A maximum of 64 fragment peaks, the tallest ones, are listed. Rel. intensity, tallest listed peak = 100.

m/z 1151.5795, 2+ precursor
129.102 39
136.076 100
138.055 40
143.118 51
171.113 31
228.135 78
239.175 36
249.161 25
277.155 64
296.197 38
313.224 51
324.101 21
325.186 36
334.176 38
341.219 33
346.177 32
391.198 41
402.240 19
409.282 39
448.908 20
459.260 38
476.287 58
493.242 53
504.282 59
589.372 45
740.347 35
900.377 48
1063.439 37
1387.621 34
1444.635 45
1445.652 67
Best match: GLGLYLIQGPNLYC(+57.02)YSDVEK (high)
Modified residues: carbamidomethylation on C14 | Formula: C105H160N24O32S | Explained intensity: 68% | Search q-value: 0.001 | Protein match: Hemopexin (HPX, F6X1I8) | Neutral mass: 2301.144 Da | Cleavage: one end was not made by the enzyme | Order not fixed by the main ion series: G1-L2, L6-Q8, P10-L12, Y15-K20
Ion assignments: 129.102 [y1-H2O], 136.076 [immonium Y], 143.118 [a2], 171.113 [b2], 228.135 [b3], 249.161 [internal LY-CO], 277.155 [internal LY], 313.224 [a4], 324.101 [internal YC(+57.02)], 325.186 [internal PNL], 334.176 [internal GLY], 341.219 [b4], 391.198 [internal NLY], 476.287 [a5], 504.282 [b5], 740.347 [y6], 900.377 [y7], 1063.439 [y8], 1387.621 [y11], 1444.635 [y12]

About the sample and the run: Sampled organism(s): Equus caballus. Protein cleavage by trypsin. Which instrument? Q Exactive.